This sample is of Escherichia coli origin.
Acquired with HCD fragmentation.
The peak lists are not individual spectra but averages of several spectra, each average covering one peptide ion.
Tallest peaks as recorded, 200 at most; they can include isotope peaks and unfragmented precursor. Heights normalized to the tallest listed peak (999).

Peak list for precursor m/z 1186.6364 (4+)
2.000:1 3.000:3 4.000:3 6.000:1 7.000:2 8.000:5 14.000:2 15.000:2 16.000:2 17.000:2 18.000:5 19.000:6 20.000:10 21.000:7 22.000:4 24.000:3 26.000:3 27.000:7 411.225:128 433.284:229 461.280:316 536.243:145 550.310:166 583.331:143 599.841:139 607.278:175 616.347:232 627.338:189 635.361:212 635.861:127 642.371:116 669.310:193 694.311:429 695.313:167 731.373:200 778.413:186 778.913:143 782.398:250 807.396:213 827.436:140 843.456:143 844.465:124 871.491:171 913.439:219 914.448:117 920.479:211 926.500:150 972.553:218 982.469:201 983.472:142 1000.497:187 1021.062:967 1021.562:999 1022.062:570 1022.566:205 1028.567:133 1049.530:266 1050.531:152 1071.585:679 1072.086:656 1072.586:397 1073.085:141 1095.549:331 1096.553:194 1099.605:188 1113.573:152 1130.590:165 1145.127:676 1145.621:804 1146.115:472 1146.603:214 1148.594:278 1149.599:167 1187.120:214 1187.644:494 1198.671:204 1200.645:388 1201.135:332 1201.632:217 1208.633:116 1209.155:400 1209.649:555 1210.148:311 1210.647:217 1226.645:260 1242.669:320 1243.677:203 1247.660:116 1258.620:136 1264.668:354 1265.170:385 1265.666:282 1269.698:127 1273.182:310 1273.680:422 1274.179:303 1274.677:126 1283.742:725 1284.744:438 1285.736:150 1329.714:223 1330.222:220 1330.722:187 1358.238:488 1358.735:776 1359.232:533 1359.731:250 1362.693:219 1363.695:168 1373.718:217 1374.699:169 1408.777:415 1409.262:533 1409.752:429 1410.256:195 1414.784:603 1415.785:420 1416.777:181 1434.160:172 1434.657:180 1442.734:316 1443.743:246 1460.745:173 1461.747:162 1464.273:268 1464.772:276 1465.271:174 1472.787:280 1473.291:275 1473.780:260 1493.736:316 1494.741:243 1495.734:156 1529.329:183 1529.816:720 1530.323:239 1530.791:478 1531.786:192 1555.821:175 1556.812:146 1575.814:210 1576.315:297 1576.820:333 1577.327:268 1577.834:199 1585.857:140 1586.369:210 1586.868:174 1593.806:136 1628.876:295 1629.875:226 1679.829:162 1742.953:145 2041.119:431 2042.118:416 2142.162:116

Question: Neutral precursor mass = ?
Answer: Taking the proton mass 1.00728 off the m/z and then multiplying by 4 gives 4742.516 Da.

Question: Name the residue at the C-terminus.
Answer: Residue: arginine (R).

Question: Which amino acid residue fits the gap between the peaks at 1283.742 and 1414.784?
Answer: Difference 131.042, in line with methionine (M) (residue mass 131.040).

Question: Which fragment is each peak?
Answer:
- 616.347: y5
- 731.373: y6 +D
- 972.553: y8 +LK
- 1283.742: y11 +PTL
- 642.371: y11++
- 1414.784: y12 +M
- 1529.816: y13 +D
- 1628.876: y14 +V
- 2041.119: y18
- 1021.062: y18++
- 2142.162: y19 +T
- 1071.585: y19++
- 1145.127: y20++ +F
- 1209.155: y21++ +Q
- 1273.182: y22++ +Q
- 1329.714: y23++ +L
- 1358.238: y24++ +G
- 1472.787: y26++ +QT
- 1529.329: y27++ +L
- 1585.857: y28++ +I
- 461.280: b4
- 871.491: b8
- 1242.669: b11 +EEL
- 1373.718: b12 +M
- 1460.745: b13 +S
- 1200.645: y21-NH3++
- 1264.668: y22-NH3++
- 1464.273: y26-NH3++
- 1742.953: y31-NH3++
- 1442.734: b13-H2O
- 1555.821: b14-H2O
- 433.284: a4
- 411.225: internal PLAE
- 627.338: internal PTTLVD
- 669.310: internal PLAEEE
- 1021.562: y18++ iso1
- 1022.062: y18++ iso2
- 1022.566: y18++ iso3
- 1072.086: y19++ iso1
- 1072.586: y19++ iso2
- 1073.085: y19++ iso3
- 1145.621: y20++ iso1
- 1146.115: y20++ iso2
- 1146.603: y20++ iso3
- 1201.135: y21-NH3++ iso1
- 1201.632: y21-NH3++ iso2
- 1209.649: y21++ iso1
- 1210.148: y21++ iso2
- 1210.647: y21++ iso3
- 1243.677: b11 iso1
- 1265.170: y22-NH3++ iso1
- 1265.666: y22-NH3++ iso2
- 1273.680: y22++ iso1
- 1274.179: y22++ iso2
- 1274.677: y22++ iso3
- 1284.744: y11 iso1
- 1285.736: y11 iso2
- 1330.222: y23++ iso1
- 1330.722: y23++ iso2
- 1358.735: y24++ iso1
- 1359.232: y24++ iso2
- 1359.731: y24++ iso3
- 1374.699: b12 iso1
- 1415.785: y12 iso1
- 1416.777: y12 iso2
- 1443.743: b13-H2O iso1
- 1461.747: b13 iso1
- 1464.772: y26-NH3++ iso1
- 1465.271: y26-NH3++ iso2
- 1473.291: y26++ iso1
- 1473.780: y26++ iso2
- 1556.812: b14-H2O iso1
- 1586.369: y28++ iso1
- 1586.868: y28++ iso2
- 1629.875: y14 iso1
- 2042.118: y18 iso1

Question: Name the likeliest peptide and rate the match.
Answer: ALLYPLAEEELMSIILQTGLQQFTPTTLVDMPTLLKDLEQAR
Conf.: secure, 99%